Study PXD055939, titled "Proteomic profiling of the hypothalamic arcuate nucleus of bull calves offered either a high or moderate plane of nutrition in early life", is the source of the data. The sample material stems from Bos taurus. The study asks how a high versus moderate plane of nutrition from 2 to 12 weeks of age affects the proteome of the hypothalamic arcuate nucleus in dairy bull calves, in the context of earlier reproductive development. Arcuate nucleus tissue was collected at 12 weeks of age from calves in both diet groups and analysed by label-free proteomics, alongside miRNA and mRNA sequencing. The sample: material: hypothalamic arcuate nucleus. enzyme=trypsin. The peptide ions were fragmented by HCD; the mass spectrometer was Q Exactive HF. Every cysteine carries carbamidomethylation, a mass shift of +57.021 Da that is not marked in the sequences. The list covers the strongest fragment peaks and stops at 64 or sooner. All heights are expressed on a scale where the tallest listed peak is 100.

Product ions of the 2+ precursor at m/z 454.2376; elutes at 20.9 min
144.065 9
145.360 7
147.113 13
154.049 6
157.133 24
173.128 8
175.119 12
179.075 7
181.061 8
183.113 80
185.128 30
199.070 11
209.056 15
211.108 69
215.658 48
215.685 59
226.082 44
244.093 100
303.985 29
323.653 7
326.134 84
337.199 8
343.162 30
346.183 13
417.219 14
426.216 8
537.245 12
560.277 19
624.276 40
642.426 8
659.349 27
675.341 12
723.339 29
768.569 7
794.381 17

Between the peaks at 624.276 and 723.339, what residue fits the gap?
The match is valine (V): gap 99.063, residue mass 99.068.

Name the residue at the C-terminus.
Arginine (R)

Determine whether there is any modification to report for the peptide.
Yes, the peptide bears oxidation on M6.

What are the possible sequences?
LAVSSM(ox)GAR (secure, 99%)

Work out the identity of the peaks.
157.133: a(2)+; 175.119: y(1)+; 185.128: b(2)+; 537.245: y(5)+; 560.277: y(6)-CH4SO+; 624.276: y(6)+; 659.349: y(7)-CH4SO+; 723.339: y(7)+; 794.381: y(8)+

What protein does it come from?
protein-tyrosine-phosphatase (PTPN9, F1N6W1), residues 525 to 533.

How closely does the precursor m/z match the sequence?
Since the calculated m/z is 454.2369, the error works out to +1.5 ppm.